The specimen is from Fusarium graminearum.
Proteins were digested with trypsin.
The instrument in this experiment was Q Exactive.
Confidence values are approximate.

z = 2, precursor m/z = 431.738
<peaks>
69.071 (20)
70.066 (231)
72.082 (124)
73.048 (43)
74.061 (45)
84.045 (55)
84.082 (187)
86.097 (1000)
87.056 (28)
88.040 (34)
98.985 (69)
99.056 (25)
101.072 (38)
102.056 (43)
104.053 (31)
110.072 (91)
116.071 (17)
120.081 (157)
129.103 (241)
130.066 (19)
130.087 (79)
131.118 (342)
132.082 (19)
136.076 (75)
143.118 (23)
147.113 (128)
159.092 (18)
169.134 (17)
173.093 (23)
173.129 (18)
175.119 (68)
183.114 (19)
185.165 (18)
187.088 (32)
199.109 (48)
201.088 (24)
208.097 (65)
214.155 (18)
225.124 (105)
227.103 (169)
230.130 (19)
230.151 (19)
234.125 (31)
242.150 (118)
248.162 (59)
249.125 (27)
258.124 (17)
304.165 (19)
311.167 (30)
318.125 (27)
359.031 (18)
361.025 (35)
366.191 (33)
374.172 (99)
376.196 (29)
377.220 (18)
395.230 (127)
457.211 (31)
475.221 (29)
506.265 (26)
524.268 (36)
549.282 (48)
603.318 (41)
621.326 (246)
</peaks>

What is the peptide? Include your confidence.
LQPEFTK, probability 98%

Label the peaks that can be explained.
147.11 y(1), 248.16 y(2), 395.23 y(3), 524.27 y(4), 621.33 y(5), 311.17 y(5)++, 242.15 b(2), 129.10 y(1)-H2O, 130.09 y(1)-NH3, 230.15 y(2)-H2O, 377.22 y(3)-H2O, 506.27 y(4)-H2O, 603.32 y(5)-H2O, 366.19 y(6)-H2O++, 225.12 b(2)-NH3, 214.16 a(2), 199.11 internal PE-CO, 227.10 internal PE, 249.13 internal FT, 374.17 internal PEF, 475.22 internal PEFT, 70.07 Imm-P, 74.06 Imm-T, 84.05 Imm-E-H2O, 84.08 Imm-K-NH3, 86.10 Imm-L/I, 101.07 Imm-Q, 102.06 Imm-E, 120.08 Imm-F

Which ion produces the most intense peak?
The signal at m/z 86.097 corresponds to Imm-L/I, namely the immonium ion of leucine or isoleucine.

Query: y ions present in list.
y1, y2, y3, y4 and y5.